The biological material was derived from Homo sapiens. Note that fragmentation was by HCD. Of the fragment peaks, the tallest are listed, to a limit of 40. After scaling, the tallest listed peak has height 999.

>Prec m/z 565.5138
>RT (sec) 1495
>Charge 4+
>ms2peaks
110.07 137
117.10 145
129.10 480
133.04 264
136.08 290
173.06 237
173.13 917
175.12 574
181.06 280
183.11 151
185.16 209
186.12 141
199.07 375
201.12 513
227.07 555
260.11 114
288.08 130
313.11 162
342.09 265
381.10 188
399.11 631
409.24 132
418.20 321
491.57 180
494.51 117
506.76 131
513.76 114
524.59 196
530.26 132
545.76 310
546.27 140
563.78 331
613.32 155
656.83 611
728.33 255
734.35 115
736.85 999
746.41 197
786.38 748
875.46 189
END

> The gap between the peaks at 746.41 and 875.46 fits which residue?
A gap of 129.05 fits glutamate (E), residue mass 129.04.

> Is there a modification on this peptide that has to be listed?
Yes. To be listed: carbamidomethylation on C9.

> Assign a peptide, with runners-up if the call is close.
  EDDGASIVC(+57.02)SVNHESLKGADR (confidence 0.99)

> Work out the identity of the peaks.
736.85 [y13++]; 173.13 [internal-SI-CO]; 786.38 [y14++]; 399.11 [b4-H2O]; 656.83 [y12++]; 175.12 [y1]; 227.07 [b2-H2O]; 201.12 [internal-SI]; 563.78 [y10++]; 418.20 [y4]; 342.09 [b3-H2O]; 133.04 [imm. C(cam)]; 728.33 [y13-NH3++]; 173.06 [internal-DG]; 746.41 [y7]; 524.59 [y14+++]; 875.46 [y8]; 491.57 [y13+++]; 613.32 [y11++]; 183.11 [internal-SI-H2O]; 186.12 [internal-KG]; 110.07 [imm. H]; 506.76 [y9++]; 288.08 [internal-DDG]; 260.11 [internal-VC(+57.02)]

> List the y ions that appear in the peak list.
y1, y4, y7, y8, y9, y10, y11, y12, y13 and y14.

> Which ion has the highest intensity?
It is y13++ at m/z 736.85: the last 13 residues (CSVNHESLKGADR), charge 2+.